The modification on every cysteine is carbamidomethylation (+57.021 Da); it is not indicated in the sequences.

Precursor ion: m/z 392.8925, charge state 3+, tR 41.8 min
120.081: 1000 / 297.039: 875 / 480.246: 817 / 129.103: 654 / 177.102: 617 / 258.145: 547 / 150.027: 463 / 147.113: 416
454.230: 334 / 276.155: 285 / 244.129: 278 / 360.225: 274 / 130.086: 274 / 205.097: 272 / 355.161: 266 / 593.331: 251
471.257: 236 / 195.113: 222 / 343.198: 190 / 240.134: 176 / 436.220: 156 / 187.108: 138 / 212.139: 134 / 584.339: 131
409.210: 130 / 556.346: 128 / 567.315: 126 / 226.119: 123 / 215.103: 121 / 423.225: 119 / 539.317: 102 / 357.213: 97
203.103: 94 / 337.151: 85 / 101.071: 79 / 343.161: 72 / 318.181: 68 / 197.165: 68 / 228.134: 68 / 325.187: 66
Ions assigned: 147.11 [y1] | 276.16 [y2] | 423.23 [y3] | 480.25 [y4] | 593.33 [y5] | 244.13 [b2] | 343.20 [b3] | 471.26 [b4] | 584.34 [b5] | 129.10 [y1-H2O] | 130.09 [y1-NH3] | 258.15 [y2-H2O] | 226.12 [b2-H2O] | 325.19 [b3-H2O] | 454.23 [b4-NH3] | 567.32 [b5-NH3] | 556.35 [a5] | 177.10 [GF-CO internal] | 187.11 [DV-CO internal] | 205.10 [GF internal] | 215.10 [DV internal] | 228.13 [VQ internal] | 318.18 [LGF internal] | 343.16 [DVQ internal] | 101.07 [imm. Q] | 120.08 [imm. F]
Best candidate: KDVQILGFEK
Confidence in the match: very strong, 99%
PTMs: none
Formula: C54H89N13O16
Bond coverage: 8 of 9
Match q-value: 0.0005
Source protein: Nucleotide sugar dehydrogenase (wbpA, A0A0B7GPC0)
Protein positions: 37-46
Order not shown by the fragments: K1-D2

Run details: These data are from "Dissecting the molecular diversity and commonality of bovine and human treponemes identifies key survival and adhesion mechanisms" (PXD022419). Conditions of this sample: material: cell pellet. The enzyme used for digestion was trypsin. For these measurements the instrument was Q Exactive.